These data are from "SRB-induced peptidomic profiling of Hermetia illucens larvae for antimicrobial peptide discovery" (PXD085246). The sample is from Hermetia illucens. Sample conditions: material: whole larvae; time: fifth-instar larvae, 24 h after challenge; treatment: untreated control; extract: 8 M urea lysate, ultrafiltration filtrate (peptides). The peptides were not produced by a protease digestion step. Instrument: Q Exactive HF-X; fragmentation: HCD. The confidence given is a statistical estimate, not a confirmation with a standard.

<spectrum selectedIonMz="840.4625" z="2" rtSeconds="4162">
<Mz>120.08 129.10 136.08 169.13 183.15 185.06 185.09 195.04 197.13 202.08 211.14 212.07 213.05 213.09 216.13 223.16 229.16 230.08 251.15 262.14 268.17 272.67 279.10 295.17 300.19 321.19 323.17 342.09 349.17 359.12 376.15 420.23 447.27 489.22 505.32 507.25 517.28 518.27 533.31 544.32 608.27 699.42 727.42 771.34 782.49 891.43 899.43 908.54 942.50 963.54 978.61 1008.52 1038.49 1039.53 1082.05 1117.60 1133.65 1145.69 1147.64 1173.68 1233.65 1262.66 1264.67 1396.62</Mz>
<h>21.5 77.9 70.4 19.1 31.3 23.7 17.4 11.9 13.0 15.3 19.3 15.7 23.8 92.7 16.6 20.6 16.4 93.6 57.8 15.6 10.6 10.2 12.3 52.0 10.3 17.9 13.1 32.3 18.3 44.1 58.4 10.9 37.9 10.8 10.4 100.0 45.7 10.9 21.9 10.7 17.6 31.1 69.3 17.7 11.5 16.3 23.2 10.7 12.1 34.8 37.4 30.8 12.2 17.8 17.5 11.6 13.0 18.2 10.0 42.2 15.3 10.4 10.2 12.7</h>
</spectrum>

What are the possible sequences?
HLPVPPPPQPIPDYI, probability 0.99

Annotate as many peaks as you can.
295.17 = y(2), 507.25 = y(4), 942.50 = y(8), 1233.65 = y(11), 251.15 = b(2), 447.27 = b(4), 544.32 = b(5), 963.54 = b(9), 1173.68 = b(11), 223.16 = a(2), 1145.69 = a(11), 323.17 = internal PPQ, 376.15 = internal PDY, 517.28 = internal PPPPQ, 533.31 = internal PPQPI, 136.08 = immonium Y
Probably co-isolated: DNEFGYSNRVVDLIKYMQSKD (3+), giving 230.08 = b(2), 262.14 = y(2), 349.17 = y(3), 359.12 = b(3), 608.27 = y(5), 771.34 = y(6), 899.43 = y(7), 1396.62 = b(12)